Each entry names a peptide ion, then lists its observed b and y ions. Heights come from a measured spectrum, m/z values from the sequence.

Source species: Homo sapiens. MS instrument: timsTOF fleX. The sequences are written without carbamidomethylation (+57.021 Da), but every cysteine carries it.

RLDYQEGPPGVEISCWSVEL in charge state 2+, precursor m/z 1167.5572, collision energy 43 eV
548.283, Intensität 576 b4
676.341, Intensität 848 b5
793.355, Intensität 559 y6
805.384, Intensität 966 b6
862.405, Intensität 1000 b7
959.458, Intensität 627 b8
993.471, Intensität 848 y8
1212.601, Intensität 458 b11
1341.643, Intensität 390 b12
1529.730, Intensität 678 y14

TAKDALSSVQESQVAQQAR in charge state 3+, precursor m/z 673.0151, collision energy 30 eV
336.693, Intensität 889 y6++
374.215, Intensität 470 y3
501.267, Intensität 350 b10++
502.273, Intensität 547 y4
508.760, Intensität 684 y9++
565.788, Intensität 854 b11++
573.310, Intensität 684 y5
600.335, Intensität 590 b6
609.304, Intensität 316 b12++
672.379, Intensität 376 y6
673.333, Intensität 1000 b13++
687.367, Intensität 85 b7
709.355, Intensität 461 y13++
722.868, Intensität 812 b14++
774.399, Intensität 188 b8
800.437, Intensität 709 y7
801.416, Intensität 103 y15++
873.468, Intensität 564 b9
887.469, Intensität 573 y8
1001.526, Intensität 461 b10
1016.512, Intensität 479 y9
1130.569, Intensität 453 b11
1144.571, Intensität 359 y10
1345.659, Intensität 667 b13

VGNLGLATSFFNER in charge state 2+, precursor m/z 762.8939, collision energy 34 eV
271.140, Intensität 488 b3
384.224, Intensität 357 b4
441.246, Intensität 405 b5
554.330, Intensität 435 b6
565.273, Intensität 423 y4
625.367, Intensität 560 b7
712.341, Intensität 298 y5
799.373, Intensität 1000 y6
900.421, Intensität 375 y7
960.515, Intensität 214 b10
971.458, Intensität 946 y8
1084.542, Intensität 423 y9
1141.564, Intensität 494 y10
1254.648, Intensität 256 y11

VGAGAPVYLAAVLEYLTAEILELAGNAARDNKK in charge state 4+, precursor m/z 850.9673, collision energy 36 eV
356.193, Intensität 364 b5
552.314, Intensität 76 b7
715.377, Intensität 318 b8
821.450, Intensität 614 y15++
856.968, Intensität 583 y16++
899.499, Intensität 386 b10
907.492, Intensität 788 y17++
964.034, Intensität 303 y18++
970.536, Intensität 348 b11
1045.566, Intensität 106 y19++
1069.604, Intensität 599 b12
1110.087, Intensität 728 y20++
1166.629, Intensität 705 y21++
1182.688, Intensität 568 b13
1251.682, Intensität 1000 y23++
1311.731, Intensität 553 b14
1425.274, Intensität 356 y26++

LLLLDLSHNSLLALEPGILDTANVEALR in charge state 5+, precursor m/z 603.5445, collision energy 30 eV
340.259, Intensität 414 b3
351.201, Intensität 61 y6++
488.283, Intensität 1000 y4
551.299, Intensität 425 y10++
553.814, Intensität 597 b10++
587.351, Intensität 354 y5
610.356, Intensität 514 b11++
666.898, Intensität 464 b12++
681.455, Intensität 271 b6
684.878, Intensität 851 y13++
701.394, Intensität 370 y6
702.417, Intensität 304 b13++
772.431, Intensität 171 y7
873.479, Intensität 359 y8
905.545, Intensität 359 b8
988.506, Intensität 66 y9
1101.590, Intensität 271 y10
1106.620, Intensität 188 b10
1121.638, Intensität 298 b21++
1219.704, Intensität 254 b11
1403.826, Intensität 337 b13

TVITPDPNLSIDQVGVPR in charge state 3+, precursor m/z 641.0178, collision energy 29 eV
428.262, Intensität 520 y4
442.253, Intensität 1000 y8++
527.330, Intensität 752 y5
627.335, Intensität 256 b6
647.859, Intensität 816 y12++
753.899, Intensität 696 y14++
770.416, Intensität 432 y7
804.423, Intensität 680 y15++
838.430, Intensität 408 b8
883.500, Intensität 432 y8
951.515, Intensität 96 b9
970.532, Intensität 592 y9
1038.547, Intensität 520 b10
1083.616, Intensität 264 y10
1266.658, Intensität 368 b12
1550.806, Intensität 192 b15

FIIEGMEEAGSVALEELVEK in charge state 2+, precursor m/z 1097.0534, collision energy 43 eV
261.160, Intensität 414 b2
276.155, Intensität 531 y2
375.224, Intensität 188 y3
560.308, Intensität 570 b5
617.350, Intensität 398 y5
746.393, Intensität 461 y6
820.391, Intensität 352 b7
930.514, Intensität 664 y8
949.434, Intensität 656 b8
1020.471, Intensität 328 b9
1029.583, Intensität 109 y9
1164.524, Intensität 422 b11
1173.636, Intensität 211 y11
1244.673, Intensität 406 y12
1263.593, Intensität 156 b12
1447.714, Intensität 1000 b14
1502.758, Intensität 508 y14
1576.756, Intensität 531 b15
1690.820, Intensität 234 y16

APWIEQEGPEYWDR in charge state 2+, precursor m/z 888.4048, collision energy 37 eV
290.146, Intensität 275 y2
355.176, Intensität 481 b3
468.261, Intensität 492 b4
476.225, Intensität 492 y3
597.303, Intensität 593 b5
639.289, Intensität 328 y4
725.362, Intensität 428 b6
854.404, Intensität 206 b7
865.384, Intensität 132 y6
911.426, Intensität 402 b8
922.405, Intensität 1000 y7
1051.448, Intensität 312 y8
1137.521, Intensität 159 b10
1179.506, Intensität 270 y9
1308.549, Intensität 212 y10
1421.633, Intensität 286 y11
1607.713, Intensität 249 y12